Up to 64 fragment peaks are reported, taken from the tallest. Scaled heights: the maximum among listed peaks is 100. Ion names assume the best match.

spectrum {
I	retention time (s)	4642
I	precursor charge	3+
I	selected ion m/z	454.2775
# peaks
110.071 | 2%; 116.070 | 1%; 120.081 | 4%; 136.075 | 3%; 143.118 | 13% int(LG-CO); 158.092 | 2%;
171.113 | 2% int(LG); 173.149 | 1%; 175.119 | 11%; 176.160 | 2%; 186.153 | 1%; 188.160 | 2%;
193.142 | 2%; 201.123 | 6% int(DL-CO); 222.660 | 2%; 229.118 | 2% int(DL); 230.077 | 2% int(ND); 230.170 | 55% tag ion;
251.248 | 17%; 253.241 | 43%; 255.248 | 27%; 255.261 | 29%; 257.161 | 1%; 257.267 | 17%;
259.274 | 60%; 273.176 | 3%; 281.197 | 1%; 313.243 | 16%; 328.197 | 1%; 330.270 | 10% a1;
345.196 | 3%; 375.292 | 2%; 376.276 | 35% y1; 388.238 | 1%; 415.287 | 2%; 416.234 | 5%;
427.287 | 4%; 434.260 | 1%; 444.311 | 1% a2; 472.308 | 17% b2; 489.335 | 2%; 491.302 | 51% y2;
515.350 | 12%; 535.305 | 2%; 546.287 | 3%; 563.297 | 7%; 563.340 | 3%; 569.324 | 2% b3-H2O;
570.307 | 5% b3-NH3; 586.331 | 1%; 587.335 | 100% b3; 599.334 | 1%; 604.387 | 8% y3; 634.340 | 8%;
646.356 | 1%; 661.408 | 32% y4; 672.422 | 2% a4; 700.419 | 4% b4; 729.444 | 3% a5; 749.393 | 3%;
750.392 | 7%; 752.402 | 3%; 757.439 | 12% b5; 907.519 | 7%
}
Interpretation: K(tmt)NDLGLDK(tmt) 95%
PTMs: a TMT 6/10/11-plex tag on K1 and a TMT 6/10/11-plex tag on K8
Chemical formula: C54[13C]8H107N13[15N]2O18
Theoretical neutral mass: 1359.8128 Da
Precursor error: -1.5 ppm
Explained intensity: 52%
Bonds covered: 6 of 7
Source protein: Uncharacterized protein (MGAL_10B055462, A0A8B6GZE3)
Position in protein: 234-241

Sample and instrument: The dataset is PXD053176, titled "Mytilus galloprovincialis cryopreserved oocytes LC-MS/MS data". Sample from Mytilus galloprovincialis. Recorded for this sample: material: oocytes; multiplexed conditions: seawater control, DMSO 1.5 M, ethylene glycol 1.5 M, each cryoprotectant with flash freezing or monitored slow freezing; fraction: 3. Proteolysis was carried out with trypsin. What were the spectra measured on? LTQ Orbitrap Elite.